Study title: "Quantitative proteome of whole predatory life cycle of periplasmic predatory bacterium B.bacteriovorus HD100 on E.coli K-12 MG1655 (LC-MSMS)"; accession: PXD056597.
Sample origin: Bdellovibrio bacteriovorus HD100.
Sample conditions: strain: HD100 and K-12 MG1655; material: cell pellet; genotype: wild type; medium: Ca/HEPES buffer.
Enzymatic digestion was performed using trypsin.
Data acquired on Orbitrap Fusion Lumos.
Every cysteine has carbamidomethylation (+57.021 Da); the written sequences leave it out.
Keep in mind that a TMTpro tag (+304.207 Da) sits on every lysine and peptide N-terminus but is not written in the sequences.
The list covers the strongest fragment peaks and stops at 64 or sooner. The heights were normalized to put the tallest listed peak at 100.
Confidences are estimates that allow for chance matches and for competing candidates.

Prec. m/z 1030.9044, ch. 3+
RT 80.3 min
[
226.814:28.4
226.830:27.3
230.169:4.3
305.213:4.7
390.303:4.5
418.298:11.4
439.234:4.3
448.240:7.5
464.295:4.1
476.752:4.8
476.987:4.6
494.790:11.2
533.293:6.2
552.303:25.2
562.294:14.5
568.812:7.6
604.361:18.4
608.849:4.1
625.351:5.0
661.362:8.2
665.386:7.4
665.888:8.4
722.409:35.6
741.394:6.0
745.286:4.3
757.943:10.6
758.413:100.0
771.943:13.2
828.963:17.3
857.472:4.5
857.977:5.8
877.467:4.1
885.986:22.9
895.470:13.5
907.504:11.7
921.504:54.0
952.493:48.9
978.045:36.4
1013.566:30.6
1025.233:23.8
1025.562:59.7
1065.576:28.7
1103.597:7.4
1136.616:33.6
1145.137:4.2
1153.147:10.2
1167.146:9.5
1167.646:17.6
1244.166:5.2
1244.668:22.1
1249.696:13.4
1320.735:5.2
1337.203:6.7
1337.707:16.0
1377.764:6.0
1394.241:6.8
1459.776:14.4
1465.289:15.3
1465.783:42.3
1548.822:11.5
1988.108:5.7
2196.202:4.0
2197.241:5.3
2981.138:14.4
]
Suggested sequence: IGEIRDDILNVNGGAIALGHPVGATGTR, very strong, 99%
Modified residues: only the fixed ones
Chemical formula: C127[13C]7H225N39[15N]2O42
Calculated mass: 3089.6906 Da
Precursor mass error: +0.2 ppm
Explained intensity: 77%
Bonds covered: 19 of 27
Organism: Bdellovibrio bacteriovorus
Order not fixed by the main ion series: G2-E3, I4-D6, G23-R28
Annotated peaks:
* 758.413 = y8
* 1025.562 = parent-NH3+++ iso1
* 921.504 = b15++
* 952.493 = y10
* 978.045 = b16++
* 722.409 = b10++
* 1136.616 = y12
* 1013.566 = b17++
* 1065.576 = y11
* 552.303 = b7++
* 1025.233 = parent-NH3+++
* 885.986 = b14++
* 604.361 = b3
* 1167.646 = b20++ iso1
* 828.963 = b12++
* 1337.707 = y27++ iso1
* 562.294 = y6
* 895.470 = y9
* 1249.696 = y13
* 771.943 = b11++
* 1548.822 = y17
* 418.298 = b1
* 494.790 = b6++
* 1167.146 = b20++
* 665.888 = b9++ iso1
* 661.362 = y7
* 568.812 = y12++
* 448.240 = y9++
* 1103.597 = b7
* 665.386 = b9++
* 1337.203 = y27++
* 533.293 = y11++
* 1377.764 = y15
* 741.394 = y8-NH3
* 857.977 = b13++ iso1
* 1988.108 = y21
* 1320.735 = y14
* 1244.166 = y25++
* 625.351 = y13++
* 476.752 = y10++
* 305.213 = tag ion
* 390.303 = a1
* 857.472 = b13++
* 439.234 = y9-H2O++
* 877.467 = y9-H2O
* 608.849 = b8++